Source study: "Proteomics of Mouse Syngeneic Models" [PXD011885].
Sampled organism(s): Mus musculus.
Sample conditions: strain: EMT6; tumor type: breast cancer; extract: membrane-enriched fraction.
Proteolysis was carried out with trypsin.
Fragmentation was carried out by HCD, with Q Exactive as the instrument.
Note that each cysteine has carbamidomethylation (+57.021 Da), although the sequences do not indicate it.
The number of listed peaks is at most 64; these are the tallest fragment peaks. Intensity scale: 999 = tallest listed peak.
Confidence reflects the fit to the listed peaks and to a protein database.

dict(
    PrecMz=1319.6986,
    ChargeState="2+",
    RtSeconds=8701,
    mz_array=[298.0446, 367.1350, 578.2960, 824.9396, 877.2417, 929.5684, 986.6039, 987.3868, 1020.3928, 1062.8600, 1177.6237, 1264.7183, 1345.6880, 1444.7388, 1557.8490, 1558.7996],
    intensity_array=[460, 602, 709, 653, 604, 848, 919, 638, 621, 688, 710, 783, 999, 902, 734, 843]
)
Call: TYALFIGDTVLVDEDGPATILTSVK
Reliability: weak, 60%
Peak identities:
  578.2960 b5-H2O
  929.5684 y9
  986.6039 y10
  1345.6880 y13
  1444.7388 y14
  1557.8490 y15